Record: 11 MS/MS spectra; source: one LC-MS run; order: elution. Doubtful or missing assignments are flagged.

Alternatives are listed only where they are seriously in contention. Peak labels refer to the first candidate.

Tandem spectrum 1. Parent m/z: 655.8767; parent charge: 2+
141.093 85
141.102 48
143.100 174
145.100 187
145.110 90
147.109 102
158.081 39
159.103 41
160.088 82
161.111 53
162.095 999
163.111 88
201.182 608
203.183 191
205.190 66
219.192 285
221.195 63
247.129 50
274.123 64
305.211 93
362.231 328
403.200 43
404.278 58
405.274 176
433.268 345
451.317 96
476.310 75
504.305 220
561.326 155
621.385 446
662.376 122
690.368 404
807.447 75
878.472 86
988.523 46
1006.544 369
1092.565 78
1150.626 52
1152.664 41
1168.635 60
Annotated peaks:
305.21 → tag ion
362.23 → b1
405.27 → a2
433.27 → b2
451.32 → y1
476.31 → a3
504.31 → b3
561.33 → b4
621.39 → y3
662.38 → a5
690.37 → b5
807.45 → y5
Suggested sequence: [iTRAQ8plex]-GAAGEP[Oxidation]GK[iTRAQ8plex]
Posterior probability: 75%

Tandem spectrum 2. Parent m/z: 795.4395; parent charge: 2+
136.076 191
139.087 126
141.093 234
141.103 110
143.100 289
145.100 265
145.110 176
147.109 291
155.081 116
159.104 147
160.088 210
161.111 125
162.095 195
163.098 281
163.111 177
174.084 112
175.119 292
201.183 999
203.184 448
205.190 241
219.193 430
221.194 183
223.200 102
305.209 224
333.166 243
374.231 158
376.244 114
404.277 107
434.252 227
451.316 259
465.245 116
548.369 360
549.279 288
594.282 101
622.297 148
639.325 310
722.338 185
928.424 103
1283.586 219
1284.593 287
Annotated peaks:
136.08 → Imm-Y
305.21 → tag ion
434.25 → b1
451.32 → y1
548.37 → y2
549.28 → b2
928.42 → b5
Suggested sequence: [iTRAQ8plex]-EDYESLPK[iTRAQ8plex] with an M+1 precursor
Posterior probability: 99%

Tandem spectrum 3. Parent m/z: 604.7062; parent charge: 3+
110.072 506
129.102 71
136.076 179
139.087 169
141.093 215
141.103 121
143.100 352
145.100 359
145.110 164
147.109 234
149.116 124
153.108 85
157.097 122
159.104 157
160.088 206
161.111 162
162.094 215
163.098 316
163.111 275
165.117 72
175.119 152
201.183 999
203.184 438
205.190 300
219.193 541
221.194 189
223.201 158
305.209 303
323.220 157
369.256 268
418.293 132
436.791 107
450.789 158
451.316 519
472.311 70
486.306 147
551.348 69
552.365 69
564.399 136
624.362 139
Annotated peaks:
136.08 → Imm-Y
305.21 → tag ion
369.26 → b1++
450.79 → b2++
451.32 → y1
486.31 → b3++
564.40 → y2
624.36 → b5++
Suggested sequence: [iTRAQ8plex]-K[iTRAQ8plex]YAFELK[iTRAQ8plex] with an M+1 precursor
Posterior probability: 98%

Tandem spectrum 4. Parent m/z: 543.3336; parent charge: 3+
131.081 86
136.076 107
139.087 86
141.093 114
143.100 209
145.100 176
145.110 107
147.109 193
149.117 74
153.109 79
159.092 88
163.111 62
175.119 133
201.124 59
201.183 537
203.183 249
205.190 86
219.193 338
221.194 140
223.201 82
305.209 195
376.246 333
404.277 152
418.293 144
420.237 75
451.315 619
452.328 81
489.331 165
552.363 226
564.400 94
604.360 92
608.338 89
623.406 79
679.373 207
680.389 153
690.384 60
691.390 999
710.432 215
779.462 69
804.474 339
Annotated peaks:
201.12 → int(LS)
305.21 → tag ion
376.25 → b1
451.32 → y1
489.33 → b2
552.36 → y2
623.41 → y3
691.39 → b4
710.43 → y4
804.47 → b5
Suggested sequence: [iTRAQ8plex]-ALSDLISATK[iTRAQ8plex] with an M+1 precursor
Posterior probability: 99%

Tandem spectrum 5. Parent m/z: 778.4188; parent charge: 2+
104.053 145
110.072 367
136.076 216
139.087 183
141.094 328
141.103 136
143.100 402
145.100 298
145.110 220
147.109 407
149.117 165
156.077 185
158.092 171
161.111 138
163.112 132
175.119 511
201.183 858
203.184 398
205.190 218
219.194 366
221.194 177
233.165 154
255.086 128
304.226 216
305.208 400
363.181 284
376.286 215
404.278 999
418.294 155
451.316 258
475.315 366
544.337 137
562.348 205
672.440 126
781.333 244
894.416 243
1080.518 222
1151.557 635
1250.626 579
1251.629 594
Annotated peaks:
104.05 → Imm-M
158.09 → y1-NH3
175.12 → y1
363.18 → y3
376.29 → a1
404.28 → b1
475.32 → b2
544.34 → b3-H2O
562.35 → b3
781.33 → y7
894.42 → y8
1080.52 → y10
1151.56 → y11
Suggested sequence: [iTRAQ8plex]-VASVLGTMEMGR with an M+1 precursor
Posterior probability: 99%

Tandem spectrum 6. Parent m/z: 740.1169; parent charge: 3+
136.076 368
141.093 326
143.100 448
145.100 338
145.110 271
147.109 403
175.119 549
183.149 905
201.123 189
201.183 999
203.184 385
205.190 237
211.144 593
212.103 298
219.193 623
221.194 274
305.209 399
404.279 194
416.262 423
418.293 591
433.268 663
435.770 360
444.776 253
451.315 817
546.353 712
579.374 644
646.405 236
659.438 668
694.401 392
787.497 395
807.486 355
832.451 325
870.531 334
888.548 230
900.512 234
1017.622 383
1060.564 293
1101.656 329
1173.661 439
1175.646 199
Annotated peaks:
305.21 → tag ion
433.27 → b1
451.32 → y1
546.35 → b2
579.37 → y3
659.44 → b3
694.40 → y4
787.50 → b4
807.49 → y5
870.53 → b5-H2O
888.55 → b5
1017.62 → y7
1101.66 → b7
Suggested sequence: [iTRAQ8plex]-QLLQTVNVPIIDGAK[iTRAQ8plex] with an M+1 precursor
Posterior probability: 99%

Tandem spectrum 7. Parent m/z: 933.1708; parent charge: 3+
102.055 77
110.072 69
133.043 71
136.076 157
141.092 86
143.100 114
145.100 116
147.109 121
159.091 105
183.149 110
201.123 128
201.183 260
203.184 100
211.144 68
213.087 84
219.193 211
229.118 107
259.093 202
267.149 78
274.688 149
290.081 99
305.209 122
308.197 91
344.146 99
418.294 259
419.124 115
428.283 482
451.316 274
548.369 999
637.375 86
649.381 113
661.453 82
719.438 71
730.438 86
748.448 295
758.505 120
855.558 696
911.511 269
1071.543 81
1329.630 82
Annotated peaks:
102.06 → Imm-E
159.09 → Imm-W
451.32 → y1
637.38 → y3
Suggested sequence: [iTRAQ8plex]-TSTASGLLLWQGVEVGEAGQ[Deamidated]GK[iTRAQ8plex]
Posterior probability: 45%
Other candidates: [iTRAQ8plex]-TSTASGLLLWQ[Deamidated]GVEVGEAGQGK[iTRAQ8plex] - 10%; [iTRAQ8plex]-TSTASGLLLWQGVEVGEAGQGK[iTRAQ8plex] with an M+1 precursor - 5%

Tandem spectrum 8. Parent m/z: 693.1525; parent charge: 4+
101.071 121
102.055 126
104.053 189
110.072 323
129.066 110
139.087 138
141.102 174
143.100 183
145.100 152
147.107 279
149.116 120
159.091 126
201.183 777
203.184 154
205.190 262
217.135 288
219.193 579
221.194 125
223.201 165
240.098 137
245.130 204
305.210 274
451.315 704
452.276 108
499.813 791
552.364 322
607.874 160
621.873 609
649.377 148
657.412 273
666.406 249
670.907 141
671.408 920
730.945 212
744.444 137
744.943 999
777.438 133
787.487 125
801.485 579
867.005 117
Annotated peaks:
101.07 → Imm-Q
102.06 → Imm-E
104.05 → Imm-M
245.13 → int(PF)
305.21 → tag ion
451.32 → y1
452.28 → b1
499.81 → b3++
552.36 → y2
621.87 → b5++
649.38 → y3-NH3
666.41 → y3
671.41 → b6++
744.94 → b7++
777.44 → y4-NH3
801.49 → b8++
867.01 → b9++
Suggested sequence: [iTRAQ8plex]-FNK[iTRAQ8plex]PFVFLMIEQNTK[iTRAQ8plex] with an M+1 precursor
Posterior probability: 99%

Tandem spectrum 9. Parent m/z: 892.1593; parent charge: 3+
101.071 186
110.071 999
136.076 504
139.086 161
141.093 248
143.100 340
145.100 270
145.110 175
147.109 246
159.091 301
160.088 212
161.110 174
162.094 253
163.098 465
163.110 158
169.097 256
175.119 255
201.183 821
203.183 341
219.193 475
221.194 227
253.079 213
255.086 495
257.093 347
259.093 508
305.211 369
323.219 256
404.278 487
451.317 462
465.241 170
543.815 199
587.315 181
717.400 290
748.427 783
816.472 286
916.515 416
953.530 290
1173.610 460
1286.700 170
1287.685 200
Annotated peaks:
101.07 → Imm-Q
110.07 → Imm-H
136.08 → Imm-Y
159.09 → Imm-W
175.12 → y1
305.21 → tag ion
404.28 → b1
587.32 → y10++
717.40 → y6
748.43 → b4
816.47 → y7
916.52 → b6
953.53 → y8
1173.61 → y10
1286.70 → y11
Suggested sequence: [iTRAQ8plex]-VSWAPALGSAAALGYHVQFGPLR with an M+2 precursor
Posterior probability: 90%

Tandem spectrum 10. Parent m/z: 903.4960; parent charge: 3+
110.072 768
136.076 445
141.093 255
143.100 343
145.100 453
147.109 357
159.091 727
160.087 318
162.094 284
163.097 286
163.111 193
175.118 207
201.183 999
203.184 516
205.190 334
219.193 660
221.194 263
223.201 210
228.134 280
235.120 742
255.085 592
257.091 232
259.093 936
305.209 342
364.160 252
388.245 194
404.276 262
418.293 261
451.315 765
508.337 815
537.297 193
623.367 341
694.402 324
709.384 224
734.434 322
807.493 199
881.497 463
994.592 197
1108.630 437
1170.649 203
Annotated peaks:
110.07 → Imm-H
159.09 → Imm-W
364.16 → int(PHE)
451.32 → y1
508.34 → y2
537.30 → y7++
623.37 → y3
694.40 → y4
734.43 → b5
807.49 → y5
881.50 → b6
994.59 → b7
1108.63 → b8
1170.65 → y8
Suggested sequence: [iTRAQ8plex]-TLGSAFLNIMWPHEIAN[Deamidated]GK[iTRAQ8plex]
Posterior probability: 98%

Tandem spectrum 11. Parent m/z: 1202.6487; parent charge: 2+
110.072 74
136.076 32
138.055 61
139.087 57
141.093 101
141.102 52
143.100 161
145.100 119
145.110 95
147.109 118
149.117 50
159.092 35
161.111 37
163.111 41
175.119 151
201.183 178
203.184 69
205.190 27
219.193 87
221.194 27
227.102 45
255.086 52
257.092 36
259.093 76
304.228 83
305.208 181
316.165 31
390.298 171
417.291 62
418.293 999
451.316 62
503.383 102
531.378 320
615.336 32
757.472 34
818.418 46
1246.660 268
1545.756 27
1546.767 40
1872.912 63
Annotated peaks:
159.09 → Imm-W
175.12 → y1
227.10 → int(PE)
316.17 → int(PFA)
390.30 → a1
418.29 → b1
503.38 → a2
531.38 → b2
757.47 → b4
818.42 → y6
1246.66 → y10
1545.76 → y13
1546.77 → y13 isotope
1872.91 → y16
Suggested sequence: [iTRAQ8plex]-LLPETPSDPFAIWQITDR with an M+1 precursor
Posterior probability: 85%

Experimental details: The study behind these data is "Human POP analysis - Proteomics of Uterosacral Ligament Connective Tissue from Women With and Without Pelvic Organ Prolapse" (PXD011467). In terms of species, the sample is from Homo sapiens. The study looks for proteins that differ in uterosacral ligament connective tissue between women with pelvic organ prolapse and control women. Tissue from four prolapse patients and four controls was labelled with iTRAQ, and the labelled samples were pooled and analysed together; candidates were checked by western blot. Experimental condition: material: uterosacral ligament connective tissue. Protease for the digest: trypsin. Data were collected on Q Exactive.